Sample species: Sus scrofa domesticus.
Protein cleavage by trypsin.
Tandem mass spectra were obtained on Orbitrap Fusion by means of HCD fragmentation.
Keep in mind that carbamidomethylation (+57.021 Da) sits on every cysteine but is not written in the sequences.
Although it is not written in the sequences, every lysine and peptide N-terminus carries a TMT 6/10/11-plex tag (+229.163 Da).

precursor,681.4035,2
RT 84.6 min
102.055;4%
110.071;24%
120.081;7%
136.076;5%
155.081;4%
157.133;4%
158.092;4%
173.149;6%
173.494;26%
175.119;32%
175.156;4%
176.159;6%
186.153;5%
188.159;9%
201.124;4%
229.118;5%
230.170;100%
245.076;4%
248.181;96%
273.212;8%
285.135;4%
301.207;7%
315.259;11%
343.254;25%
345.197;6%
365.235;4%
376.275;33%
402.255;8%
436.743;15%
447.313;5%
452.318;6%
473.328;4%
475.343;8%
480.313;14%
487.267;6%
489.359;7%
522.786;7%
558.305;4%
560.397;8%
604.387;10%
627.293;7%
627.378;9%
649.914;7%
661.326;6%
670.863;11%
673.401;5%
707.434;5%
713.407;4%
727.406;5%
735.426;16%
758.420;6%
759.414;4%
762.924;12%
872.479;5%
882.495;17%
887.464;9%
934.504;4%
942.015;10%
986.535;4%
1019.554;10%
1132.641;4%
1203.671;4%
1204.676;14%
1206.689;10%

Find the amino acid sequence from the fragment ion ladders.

The precursor, m/z 681.4035 with charge state 2+, has neutral mass 1360.792 Da.

Reading from the C-terminal end, the y series starts at water plus a proton (19.018):
y1 376.275: +357.257 = K(+229.16)
y2 475.343: +99.068 = V
y3 604.387: +129.044 = E
y4 735.426: +131.039 = M
y5 882.495: +147.069 = F
y6 1019.554: +137.059 = H
MH+ - last y ion: 342.25 = L/I with the terminal +229.16

Stepping through the b ions from the N-terminus, beginning from a proton (1.007):
b1 343.254: +342.247 = L/I with the terminal +229.16
b2 480.313: +137.059 = H
b3 627.378: +147.065 = F
b4 758.420: +131.042 = M
b5 887.464: +129.044 = E
b6 986.535: +99.071 = V
Between the last b ion and the whole peptide (MH+ - H2O): 357.25 = K(+229.16)

For the matched peptide, LHFMEVK, the calculated mass is 1360.794 Da. These steps cannot tell L from I.

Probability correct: 0.99
What each peak is: 102.055 = imm(E), 110.071 = imm(H), 120.081 = imm(F), 230.170 = intact tag, 315.259 = a1, 343.254 = b1, 376.275 = y1, 452.318 = a2, 475.343 = y2, 480.313 = b2, 604.387 = y3, 627.378 = b3, 735.426 = y4, 758.420 = b4, 882.495 = y5, 887.464 = b5, 986.535 = b6, 1019.554 = y6